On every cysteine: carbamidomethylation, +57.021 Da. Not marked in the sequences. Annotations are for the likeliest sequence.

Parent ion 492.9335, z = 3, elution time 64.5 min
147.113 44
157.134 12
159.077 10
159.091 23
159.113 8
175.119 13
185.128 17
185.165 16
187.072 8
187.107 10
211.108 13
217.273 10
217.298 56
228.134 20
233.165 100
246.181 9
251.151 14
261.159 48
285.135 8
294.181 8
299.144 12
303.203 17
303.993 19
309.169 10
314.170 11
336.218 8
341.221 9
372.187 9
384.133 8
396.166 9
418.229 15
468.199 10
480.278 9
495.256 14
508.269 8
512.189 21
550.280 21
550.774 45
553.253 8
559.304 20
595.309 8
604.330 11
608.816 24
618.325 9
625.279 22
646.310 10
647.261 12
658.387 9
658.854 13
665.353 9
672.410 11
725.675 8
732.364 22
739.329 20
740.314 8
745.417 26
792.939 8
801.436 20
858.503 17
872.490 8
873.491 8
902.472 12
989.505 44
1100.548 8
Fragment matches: 147.113 [y1 +K], 246.181 [y2 +V], 480.278 [y4 +SF], 595.309 [y5 +D], 732.364 [y6 +H], 902.472 [y8 +GI], 989.505 [y9 +S], 495.256 [y9 2+], 608.816 [y11 2+ +VQ], 665.353 [y12 2+ +L], 261.159 [b2 +FL], 745.417 [b7], 1100.548 [y10-NH3], 550.280 [y10-H2O 2+], 550.774 [y10-NH3 2+], 233.165 [a2], 228.134 [int. VQ], 251.151 [int. IH], 372.187 [int. VQSG]
Best match: FLVQSGIHDSFVK
Estimated confidence: 0.99
Modifications: none | Chemical formula: C69H105N17O19 | Theoretical neutral mass: 1475.7773 Da | Precursor mass error: +1.0 ppm | Bonds covered: 9 of 12 | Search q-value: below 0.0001 | Protein match: Succinate-semialdehyde dehydrogenase (ALDH5A1, A0AAA9TXM1) | Neutral mass: 1475.779 Da

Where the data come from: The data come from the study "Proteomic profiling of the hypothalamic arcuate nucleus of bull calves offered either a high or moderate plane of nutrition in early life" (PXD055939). The sample was prepared from Bos taurus. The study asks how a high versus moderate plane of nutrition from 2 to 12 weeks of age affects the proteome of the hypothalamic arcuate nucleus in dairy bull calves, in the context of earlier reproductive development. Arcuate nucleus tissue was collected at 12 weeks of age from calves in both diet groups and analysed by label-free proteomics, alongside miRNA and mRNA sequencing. Recorded for this sample: material: hypothalamic arcuate nucleus. Protease used: trypsin. Instrument and fragmentation method: Q Exactive HF, HCD.